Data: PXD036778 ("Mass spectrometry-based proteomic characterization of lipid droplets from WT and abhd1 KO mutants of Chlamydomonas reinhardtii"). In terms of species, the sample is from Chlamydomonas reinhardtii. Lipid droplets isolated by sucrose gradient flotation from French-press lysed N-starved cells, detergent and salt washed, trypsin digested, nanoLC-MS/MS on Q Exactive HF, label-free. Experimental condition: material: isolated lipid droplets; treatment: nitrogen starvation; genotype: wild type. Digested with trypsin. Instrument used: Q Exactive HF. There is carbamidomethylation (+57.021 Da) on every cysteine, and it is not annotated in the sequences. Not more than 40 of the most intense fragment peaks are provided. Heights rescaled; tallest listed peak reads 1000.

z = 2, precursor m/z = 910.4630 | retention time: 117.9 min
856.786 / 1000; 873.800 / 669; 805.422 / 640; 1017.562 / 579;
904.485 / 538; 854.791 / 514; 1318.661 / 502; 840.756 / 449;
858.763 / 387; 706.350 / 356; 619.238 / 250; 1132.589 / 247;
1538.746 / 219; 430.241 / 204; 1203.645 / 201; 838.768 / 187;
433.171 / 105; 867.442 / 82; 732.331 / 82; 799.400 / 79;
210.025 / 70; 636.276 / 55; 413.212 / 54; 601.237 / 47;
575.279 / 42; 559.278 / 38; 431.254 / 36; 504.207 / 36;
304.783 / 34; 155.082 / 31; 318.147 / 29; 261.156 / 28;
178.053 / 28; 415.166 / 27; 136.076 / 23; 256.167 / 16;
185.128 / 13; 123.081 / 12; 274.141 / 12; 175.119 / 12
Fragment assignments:
  136.076 immonium Y
  155.082 int PG
  175.119 y(1)
  185.128 b(2)
  413.212 y(4)-NH3
  430.241 y(4)
  433.171 int PGYD
  504.207 int PGYDA
  559.278 y(5)
  619.238 int PGYDAD
  706.350 y(6)
  805.422 y(7)
  904.485 y(8)
  1017.562 y(9)
  1132.589 y(10)
  1203.645 y(11)
  1318.661 y(12)
  1538.746 y(14)
Peptide: IAPGYDADLVVFEPASR (confidence 99%)
Mods: none
Elemental formula: C83H126N20O26
Error: -2.1 ppm
Backbone bonds with an ion: 12 of 16
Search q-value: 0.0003
From protein: allantoinase (CHLRE_13g592050v5, A8IWA3)
Protein positions: 440-456
Organism: Chlamydomonas reinhardtii
Residues whose order the peaks leave open: I1-A2, G4-Y5, P14-S16